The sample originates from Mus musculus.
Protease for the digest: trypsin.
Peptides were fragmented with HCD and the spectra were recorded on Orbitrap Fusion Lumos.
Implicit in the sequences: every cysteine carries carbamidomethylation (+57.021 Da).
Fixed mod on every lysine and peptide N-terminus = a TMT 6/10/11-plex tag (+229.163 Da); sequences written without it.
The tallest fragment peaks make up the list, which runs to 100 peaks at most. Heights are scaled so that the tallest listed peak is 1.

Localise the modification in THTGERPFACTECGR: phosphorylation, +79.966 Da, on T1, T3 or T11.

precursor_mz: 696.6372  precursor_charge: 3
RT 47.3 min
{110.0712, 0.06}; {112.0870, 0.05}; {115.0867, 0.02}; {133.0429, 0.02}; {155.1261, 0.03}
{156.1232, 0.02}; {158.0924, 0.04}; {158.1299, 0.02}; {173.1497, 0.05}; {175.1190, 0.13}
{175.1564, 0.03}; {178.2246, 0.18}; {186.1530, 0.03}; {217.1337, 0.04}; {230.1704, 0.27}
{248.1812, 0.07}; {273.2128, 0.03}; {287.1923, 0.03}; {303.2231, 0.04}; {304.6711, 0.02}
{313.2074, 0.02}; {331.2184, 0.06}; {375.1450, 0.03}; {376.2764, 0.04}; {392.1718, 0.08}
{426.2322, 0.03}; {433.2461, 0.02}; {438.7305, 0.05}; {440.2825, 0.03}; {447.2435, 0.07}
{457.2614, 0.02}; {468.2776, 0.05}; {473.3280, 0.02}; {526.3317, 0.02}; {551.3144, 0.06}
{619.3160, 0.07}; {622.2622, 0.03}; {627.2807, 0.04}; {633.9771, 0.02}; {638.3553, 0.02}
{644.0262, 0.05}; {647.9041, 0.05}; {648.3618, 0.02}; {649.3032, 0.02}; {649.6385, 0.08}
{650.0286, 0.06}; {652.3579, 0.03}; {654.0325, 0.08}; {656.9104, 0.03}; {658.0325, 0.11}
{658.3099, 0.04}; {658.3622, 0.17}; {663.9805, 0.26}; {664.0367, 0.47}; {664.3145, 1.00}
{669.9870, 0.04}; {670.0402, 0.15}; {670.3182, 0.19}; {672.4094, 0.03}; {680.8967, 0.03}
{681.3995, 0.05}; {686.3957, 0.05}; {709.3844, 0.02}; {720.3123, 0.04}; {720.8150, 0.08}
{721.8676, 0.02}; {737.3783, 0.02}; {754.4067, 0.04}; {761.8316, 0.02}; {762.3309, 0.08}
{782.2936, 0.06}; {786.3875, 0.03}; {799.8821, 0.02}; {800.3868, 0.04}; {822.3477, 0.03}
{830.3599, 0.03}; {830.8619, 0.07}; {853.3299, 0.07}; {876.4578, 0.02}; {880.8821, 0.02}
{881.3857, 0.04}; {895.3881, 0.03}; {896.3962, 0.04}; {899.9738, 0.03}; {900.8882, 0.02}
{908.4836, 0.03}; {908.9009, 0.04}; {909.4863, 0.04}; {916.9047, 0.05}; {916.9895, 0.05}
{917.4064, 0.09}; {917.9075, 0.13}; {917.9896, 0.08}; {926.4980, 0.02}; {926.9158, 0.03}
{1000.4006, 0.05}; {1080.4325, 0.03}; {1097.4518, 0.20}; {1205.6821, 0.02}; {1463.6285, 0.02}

THT[Phospho]GERPFACTECGR, modified at T3. The assignment to T3 agrees with b1 at 331.2184 and b2 at 468.2776, while the assignment to T1 does not. On the basis of y6 at 782.2936, y7 at 853.3299 and y9 at 1097.4518, the site that fits is T3, not T11.

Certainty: 99%
Fragment assignments: immonium H at 110.0712, immonium R-NH3 at 112.0870, immonium C(cam) at 133.0429, y1-NH3 at 158.0924, y1 at 175.1190, tag ion at 230.1704, a1 at 303.2231, b4-H3PO4(2+) at 304.6711, b1 at 331.2184, y3-NH3 at 375.1450, y3 at 392.1718, a2 at 440.2825, b6-H3PO4(2+) at 447.2435, b2 at 468.2776, b3-H3PO4 at 551.3144, y5 at 622.2622, y10(2+) at 627.2807, parent-H3PO4(3+) at 663.9805, y12(2+) at 720.3123, b5-H3PO4 at 737.3783, y13-H3PO4(2+) at 761.8316, y6 at 782.2936, b12-H3PO4(2+) at 799.8821, b12-H3PO4(2+) iso1 at 800.3868, y14-H3PO4(2+) at 830.3599, y7 at 853.3299, y8 at 1000.4006, y9-NH3 at 1080.4325, y9 at 1097.4518